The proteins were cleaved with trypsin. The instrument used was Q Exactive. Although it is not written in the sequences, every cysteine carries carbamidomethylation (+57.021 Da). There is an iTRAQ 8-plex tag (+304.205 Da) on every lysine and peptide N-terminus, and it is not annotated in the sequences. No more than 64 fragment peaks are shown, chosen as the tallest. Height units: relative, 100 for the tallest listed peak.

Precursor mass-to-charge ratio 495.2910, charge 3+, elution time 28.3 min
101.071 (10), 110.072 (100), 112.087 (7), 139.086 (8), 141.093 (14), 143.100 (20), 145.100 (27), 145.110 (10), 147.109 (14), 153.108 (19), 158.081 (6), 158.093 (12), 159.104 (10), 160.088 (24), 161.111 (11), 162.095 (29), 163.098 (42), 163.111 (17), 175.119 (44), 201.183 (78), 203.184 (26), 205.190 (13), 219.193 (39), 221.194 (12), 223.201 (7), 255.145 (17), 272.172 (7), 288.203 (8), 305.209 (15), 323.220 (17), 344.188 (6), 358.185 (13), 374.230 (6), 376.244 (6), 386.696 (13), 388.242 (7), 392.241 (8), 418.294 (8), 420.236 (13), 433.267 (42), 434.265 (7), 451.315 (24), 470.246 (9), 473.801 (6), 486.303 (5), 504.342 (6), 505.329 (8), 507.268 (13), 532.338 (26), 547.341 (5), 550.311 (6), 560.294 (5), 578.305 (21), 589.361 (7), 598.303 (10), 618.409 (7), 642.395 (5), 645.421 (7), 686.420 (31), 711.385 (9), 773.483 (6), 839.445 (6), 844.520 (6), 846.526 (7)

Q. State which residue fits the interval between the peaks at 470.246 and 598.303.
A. They sit 128.057 apart, and that matches glutamine (Q) (residue mass 128.059).

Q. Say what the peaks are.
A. 175.119 = y1; 470.246 = y4; 598.303 = y5; 711.385 = y6; 839.445 = y7; 433.267 = b1; 532.338 = b2; 645.421 = b3; 773.483 = b4; 158.093 = y1-NH3; 504.342 = a2; 101.071 = Q immonium; 110.072 = H immonium; 112.087 = R-NH3 immonium

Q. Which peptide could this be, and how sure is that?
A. QVLQLQASHR, near certain

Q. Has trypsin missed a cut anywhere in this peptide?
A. No, none.